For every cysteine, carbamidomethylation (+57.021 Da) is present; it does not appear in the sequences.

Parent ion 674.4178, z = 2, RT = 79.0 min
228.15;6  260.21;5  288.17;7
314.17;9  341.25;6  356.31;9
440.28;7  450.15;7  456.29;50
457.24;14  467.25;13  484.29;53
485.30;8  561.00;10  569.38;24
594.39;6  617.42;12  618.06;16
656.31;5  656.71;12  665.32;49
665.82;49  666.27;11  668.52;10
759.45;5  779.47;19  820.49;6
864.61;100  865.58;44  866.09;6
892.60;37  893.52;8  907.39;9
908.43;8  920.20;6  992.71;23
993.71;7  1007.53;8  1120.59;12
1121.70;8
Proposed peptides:
* VAGQQPVVIPVIK: high, 99%
Mods: none | Molecular formula: C63H110N16O16 | Monoisotopic mass: 1346.8286 Da | Matched intensity: 73% | Bond coverage: 7 of 12 | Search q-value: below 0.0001 | Measured neutral mass: 1346.821 Da
Fragment matches:
260.21,y2
456.29,y4
569.38,y5
668.52,y6
864.61,y8
992.71,y9
1120.59,y10
561.00,y10++
228.15,b3
356.31,b4
484.29,b5
779.47,b8
892.60,b9
341.25,y3-H2O
467.25,b5-NH3
665.82,precursor-H2O++
457.24,y4 iso1
485.30,b5 iso1
865.58,y8 iso1
893.52,b9 iso1
993.71,y9 iso1
1121.70,y10 iso1

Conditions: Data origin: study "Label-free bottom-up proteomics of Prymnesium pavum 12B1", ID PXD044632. The biological source of the sample is Prymnesium parvum. Experimental condition: strain: 12B1; material: lyophilized cell pellet; extract: tryptic peptides (urea/SDS lysate). Proteolytic enzyme: trypsin. For these measurements the instrument was Orbitrap Fusion and fragmentation was done by CID. Fragment tolerance: 0.5 m/z.